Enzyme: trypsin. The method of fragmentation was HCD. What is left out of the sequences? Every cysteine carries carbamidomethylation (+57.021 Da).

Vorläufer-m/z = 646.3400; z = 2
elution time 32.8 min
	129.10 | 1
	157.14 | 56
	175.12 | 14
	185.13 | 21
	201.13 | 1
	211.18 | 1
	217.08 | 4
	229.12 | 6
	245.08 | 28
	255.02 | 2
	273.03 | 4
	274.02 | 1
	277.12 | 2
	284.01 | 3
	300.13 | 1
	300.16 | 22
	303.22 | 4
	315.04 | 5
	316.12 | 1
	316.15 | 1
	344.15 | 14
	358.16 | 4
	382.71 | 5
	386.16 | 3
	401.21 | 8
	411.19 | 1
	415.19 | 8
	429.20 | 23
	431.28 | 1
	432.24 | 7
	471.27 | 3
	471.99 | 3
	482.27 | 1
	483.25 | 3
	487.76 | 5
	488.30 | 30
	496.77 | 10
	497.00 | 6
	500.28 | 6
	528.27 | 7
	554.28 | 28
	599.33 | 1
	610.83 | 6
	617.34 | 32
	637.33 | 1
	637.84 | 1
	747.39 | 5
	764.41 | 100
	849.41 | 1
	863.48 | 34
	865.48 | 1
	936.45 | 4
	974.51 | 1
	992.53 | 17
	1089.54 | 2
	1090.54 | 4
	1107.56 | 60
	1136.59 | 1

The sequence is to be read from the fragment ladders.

The precursor m/z of 646.3400 at charge 2+ translates to a neutral mass of 1290.665 Da.

y series | from C-terminus | start H2O + H+ (19.018):
y1 175.12: +156.10 = R
y2 303.22: +128.10 = K
y3 431.28: +128.06 = Q
y4 488.30: +57.02 = G
y5 617.34: +129.04 = E
y6 764.41: +147.07 = F
y7 863.48: +99.07 = V
y8 992.53: +129.05 = E
y9 1107.56: +115.03 = D
Last y ion to whole peptide (MH+): 184.11 = a gap (could be A + L/I, in either order)

The b ladder begins at 1.007 (a proton) and is read from the N-terminus:
b2 185.13: +184.12 = a gap (could be A + L/I, in either order)
b3 300.16: +115.03 = D
b4 429.20: +129.04 = E
b5 528.27: +99.07 = V

These steps get as far as {184.12}DEVFEGQKR, leaving the gaps open.

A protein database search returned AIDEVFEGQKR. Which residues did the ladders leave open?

184.12: AI, 184.121 by calculation
Peptide mass: 1290.657 Da (calculated).

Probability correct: 0.99
Matched peaks: y1+ at 175.12, y2+ at 303.22, y3+ at 431.28, y4+ at 488.30, y5+ at 617.34, y6+ at 764.41, y6++ at 382.71, y7+ at 863.48, y7++ at 432.24, y8+ at 992.53, y8++ at 496.77, y9+ at 1107.56, y9++ at 554.28, y10++ at 610.83, b2+ at 185.13, b3+ at 300.16, b4+ at 429.20, b5+ at 528.27, y4-NH3+ at 471.27, y5-H2O+ at 599.33, y6-NH3+ at 747.39, y8-H2O++ at 487.76, y9-H2O+ at 1089.54, y9-NH3+ at 1090.54, b4-H2O+ at 411.19, a2+ at 157.14, a4+ at 401.21, a5+ at 500.28, precursor-H2O++ at 637.33, int. ID-CO at 201.13, int. DE-CO at 217.08, int. ID at 229.12, int. DE at 245.08, int. FE at 277.12, int. DEV at 344.15, int. IDE at 358.16, precursor-H2O++ isotope at 637.84